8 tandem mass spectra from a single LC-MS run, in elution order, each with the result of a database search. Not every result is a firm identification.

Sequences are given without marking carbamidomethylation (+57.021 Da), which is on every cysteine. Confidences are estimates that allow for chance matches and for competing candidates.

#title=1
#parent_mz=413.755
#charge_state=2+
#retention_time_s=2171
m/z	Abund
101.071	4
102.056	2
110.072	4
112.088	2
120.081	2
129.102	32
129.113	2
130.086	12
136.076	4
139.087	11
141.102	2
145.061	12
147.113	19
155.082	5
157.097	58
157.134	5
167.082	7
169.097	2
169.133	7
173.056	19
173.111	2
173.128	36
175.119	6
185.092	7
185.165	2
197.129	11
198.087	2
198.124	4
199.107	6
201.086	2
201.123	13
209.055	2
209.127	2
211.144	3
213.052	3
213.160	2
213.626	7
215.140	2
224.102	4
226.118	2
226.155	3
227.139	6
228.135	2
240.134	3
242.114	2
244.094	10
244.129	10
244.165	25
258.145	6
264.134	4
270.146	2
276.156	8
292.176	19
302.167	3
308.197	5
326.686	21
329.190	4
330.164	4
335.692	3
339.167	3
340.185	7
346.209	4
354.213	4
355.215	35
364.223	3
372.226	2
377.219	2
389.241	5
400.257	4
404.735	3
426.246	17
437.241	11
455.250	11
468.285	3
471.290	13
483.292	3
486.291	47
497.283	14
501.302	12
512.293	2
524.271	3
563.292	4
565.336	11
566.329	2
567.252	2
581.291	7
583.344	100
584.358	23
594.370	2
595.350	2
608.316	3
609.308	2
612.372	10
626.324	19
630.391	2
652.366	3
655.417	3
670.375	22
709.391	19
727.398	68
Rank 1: none found
Part of the spectrum fits: VGSPPLEK (2+, m/z 413.74): 147.113: y1, 157.097: b2, 244.129: b3, 276.156: y2, 389.241: y3, 486.291: y4, 583.344: y5, 670.375: y6, 727.398: y7

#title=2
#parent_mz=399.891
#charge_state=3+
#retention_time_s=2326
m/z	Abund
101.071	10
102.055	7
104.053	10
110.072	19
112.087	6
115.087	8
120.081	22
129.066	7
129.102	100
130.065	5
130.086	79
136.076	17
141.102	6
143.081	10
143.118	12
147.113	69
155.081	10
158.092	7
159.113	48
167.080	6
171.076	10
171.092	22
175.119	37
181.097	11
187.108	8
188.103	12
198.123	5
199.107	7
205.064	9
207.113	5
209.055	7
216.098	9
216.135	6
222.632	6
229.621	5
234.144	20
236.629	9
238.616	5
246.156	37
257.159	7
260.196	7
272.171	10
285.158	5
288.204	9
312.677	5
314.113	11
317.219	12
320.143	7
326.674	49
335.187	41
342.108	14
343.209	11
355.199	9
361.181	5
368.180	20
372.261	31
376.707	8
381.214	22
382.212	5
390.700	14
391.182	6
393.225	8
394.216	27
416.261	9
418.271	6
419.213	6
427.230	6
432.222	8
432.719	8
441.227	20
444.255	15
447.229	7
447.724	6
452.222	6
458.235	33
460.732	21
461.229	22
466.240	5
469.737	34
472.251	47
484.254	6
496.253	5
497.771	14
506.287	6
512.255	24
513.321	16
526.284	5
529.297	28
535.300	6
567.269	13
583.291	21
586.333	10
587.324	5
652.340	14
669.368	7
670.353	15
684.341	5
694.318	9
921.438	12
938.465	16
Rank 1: not identified

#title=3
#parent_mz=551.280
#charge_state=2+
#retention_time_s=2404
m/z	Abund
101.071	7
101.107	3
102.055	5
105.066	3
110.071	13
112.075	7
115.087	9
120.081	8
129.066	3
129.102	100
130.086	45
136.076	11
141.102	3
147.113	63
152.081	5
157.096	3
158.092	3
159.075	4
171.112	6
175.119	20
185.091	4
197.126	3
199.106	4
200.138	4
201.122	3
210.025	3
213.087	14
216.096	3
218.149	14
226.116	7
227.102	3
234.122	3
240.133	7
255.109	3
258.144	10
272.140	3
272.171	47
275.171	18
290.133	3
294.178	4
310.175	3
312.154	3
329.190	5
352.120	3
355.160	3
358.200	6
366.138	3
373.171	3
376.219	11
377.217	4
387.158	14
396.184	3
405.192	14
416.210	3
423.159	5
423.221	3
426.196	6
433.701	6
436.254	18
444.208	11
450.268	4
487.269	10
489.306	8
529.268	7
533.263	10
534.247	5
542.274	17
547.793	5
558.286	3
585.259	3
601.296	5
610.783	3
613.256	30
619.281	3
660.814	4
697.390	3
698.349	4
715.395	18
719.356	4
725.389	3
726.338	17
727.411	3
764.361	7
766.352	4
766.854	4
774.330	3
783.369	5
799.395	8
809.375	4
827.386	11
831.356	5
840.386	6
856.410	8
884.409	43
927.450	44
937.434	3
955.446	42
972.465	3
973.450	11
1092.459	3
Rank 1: none found

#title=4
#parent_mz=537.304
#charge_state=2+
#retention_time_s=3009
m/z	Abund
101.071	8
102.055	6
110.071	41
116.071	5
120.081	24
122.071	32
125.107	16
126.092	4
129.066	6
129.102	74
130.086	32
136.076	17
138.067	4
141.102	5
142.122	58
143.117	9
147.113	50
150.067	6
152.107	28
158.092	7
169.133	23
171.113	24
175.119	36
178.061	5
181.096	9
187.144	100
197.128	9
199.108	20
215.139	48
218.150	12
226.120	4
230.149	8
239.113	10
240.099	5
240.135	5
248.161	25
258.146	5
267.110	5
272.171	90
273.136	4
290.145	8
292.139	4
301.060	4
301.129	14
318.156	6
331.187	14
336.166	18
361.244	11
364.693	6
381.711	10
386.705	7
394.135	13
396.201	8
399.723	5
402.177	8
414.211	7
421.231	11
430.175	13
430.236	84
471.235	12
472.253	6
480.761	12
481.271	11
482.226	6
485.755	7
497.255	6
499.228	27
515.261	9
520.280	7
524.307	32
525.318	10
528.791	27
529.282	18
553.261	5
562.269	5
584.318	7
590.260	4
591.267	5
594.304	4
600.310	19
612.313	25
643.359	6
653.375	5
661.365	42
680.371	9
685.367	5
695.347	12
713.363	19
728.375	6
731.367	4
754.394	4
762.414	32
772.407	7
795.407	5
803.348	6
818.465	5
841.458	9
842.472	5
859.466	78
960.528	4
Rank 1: no reliable match

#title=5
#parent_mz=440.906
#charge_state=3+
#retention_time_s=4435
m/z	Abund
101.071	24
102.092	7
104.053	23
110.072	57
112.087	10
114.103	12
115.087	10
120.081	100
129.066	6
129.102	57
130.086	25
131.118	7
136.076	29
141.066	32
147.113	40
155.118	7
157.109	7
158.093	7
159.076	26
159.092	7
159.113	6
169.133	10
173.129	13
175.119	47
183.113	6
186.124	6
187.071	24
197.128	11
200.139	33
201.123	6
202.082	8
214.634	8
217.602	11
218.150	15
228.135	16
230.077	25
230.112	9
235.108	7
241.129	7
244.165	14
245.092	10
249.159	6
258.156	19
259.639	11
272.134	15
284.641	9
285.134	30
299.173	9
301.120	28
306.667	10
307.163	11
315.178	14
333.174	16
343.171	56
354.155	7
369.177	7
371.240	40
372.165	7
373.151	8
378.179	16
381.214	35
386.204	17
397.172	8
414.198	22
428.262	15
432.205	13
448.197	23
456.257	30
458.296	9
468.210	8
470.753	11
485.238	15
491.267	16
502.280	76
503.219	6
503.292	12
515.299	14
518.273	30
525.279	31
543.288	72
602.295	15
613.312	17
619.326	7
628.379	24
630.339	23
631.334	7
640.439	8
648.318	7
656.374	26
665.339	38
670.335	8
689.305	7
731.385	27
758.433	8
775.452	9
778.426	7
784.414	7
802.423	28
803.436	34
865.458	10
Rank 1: ARSLLDYMVPR 0.65; alternatively ARSLDLYMVPR 0.05; alternatively something else 0.30
Interpreted peaks, taking the likeliest candidate: 502.280: y4, 175.119: y1, 371.240: y3, 665.339: y5, 525.279: b9^2+, 136.076: imm Y, 656.374: b6, 628.379: a6, 104.053: imm M, 333.174: y5^2+, 428.262: b4, 315.178: b3, 112.087: imm R-NH3, 214.634: b4^2+, 158.093: b3^2+, 648.318: y5-NH3, 157.109: y1-H2O, 186.124: y3^2+

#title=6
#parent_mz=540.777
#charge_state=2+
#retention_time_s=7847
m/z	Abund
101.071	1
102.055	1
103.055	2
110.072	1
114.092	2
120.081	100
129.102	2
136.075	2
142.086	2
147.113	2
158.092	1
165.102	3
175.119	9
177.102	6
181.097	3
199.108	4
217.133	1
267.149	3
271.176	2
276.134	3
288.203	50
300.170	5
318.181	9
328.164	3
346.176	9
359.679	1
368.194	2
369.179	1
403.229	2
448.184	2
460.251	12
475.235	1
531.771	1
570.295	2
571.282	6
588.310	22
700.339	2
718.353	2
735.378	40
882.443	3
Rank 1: none found

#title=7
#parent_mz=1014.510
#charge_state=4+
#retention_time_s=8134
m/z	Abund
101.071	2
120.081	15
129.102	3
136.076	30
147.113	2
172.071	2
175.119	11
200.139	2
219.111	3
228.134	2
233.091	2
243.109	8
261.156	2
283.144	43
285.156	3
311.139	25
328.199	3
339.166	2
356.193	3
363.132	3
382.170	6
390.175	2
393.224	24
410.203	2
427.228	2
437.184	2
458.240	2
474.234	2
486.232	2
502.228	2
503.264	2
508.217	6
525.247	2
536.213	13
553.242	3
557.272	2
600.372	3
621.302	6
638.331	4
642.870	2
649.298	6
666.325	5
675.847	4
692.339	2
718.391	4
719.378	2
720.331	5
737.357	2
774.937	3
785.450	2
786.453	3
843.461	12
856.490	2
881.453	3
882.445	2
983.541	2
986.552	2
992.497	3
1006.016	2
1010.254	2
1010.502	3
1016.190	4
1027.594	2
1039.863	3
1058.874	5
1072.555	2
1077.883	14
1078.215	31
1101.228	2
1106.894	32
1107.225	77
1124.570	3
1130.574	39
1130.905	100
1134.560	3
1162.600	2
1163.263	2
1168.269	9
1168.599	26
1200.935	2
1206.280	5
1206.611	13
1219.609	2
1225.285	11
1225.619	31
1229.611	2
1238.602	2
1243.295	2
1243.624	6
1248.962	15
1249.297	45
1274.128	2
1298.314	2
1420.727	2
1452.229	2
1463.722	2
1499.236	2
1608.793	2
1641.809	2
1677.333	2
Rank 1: no reliable match

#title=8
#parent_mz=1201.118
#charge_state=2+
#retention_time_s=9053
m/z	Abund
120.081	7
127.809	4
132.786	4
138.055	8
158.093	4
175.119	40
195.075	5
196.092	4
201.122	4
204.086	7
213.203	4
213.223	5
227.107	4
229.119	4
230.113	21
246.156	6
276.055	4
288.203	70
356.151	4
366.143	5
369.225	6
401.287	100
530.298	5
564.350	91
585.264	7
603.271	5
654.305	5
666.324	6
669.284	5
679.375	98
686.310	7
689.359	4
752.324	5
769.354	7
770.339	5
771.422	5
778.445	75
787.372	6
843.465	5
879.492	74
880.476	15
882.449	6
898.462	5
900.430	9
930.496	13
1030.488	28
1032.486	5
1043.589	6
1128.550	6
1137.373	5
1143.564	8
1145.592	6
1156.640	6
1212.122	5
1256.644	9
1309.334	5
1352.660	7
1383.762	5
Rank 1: unidentified

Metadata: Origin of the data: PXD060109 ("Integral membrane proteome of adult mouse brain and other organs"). The sample was taken from Mus musculus. The sample: genotype: wild type; material: skeletal muscle; extract: integral membrane fraction (carbonate-extracted); time: adult. Proteolysis: trypsin.